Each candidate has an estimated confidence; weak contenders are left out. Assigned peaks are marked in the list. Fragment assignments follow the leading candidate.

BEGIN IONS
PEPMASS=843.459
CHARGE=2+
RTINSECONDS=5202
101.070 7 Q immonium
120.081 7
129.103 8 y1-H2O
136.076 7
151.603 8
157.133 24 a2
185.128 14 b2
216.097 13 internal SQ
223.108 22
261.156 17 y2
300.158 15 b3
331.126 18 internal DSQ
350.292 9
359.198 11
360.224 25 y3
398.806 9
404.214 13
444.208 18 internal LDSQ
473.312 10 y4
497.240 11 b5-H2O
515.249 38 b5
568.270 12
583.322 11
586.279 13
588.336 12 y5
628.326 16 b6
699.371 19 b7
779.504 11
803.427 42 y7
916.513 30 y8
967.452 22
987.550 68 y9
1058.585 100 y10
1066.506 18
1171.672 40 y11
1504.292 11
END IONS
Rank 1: ALDSQIAALSQDIVNK [confident, 99%]
Mods: none; Calculated monoisotopic mass: 1684.8996 Da; From protein: ATP synthase subunit b', chloroplastic (KIW84_020201, A0A9D5B718); Measured neutral mass: 1684.903 Da

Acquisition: Species of origin: Lathyrus oleraceus. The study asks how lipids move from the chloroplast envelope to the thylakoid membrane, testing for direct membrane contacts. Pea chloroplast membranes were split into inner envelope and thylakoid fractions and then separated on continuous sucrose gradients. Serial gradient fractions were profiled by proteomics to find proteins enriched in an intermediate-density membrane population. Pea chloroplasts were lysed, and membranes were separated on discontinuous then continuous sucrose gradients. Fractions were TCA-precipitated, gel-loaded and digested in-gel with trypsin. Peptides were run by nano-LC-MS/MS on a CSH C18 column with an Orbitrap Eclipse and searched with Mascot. Protease used: trypsin. Recorded on Orbitrap Eclipse.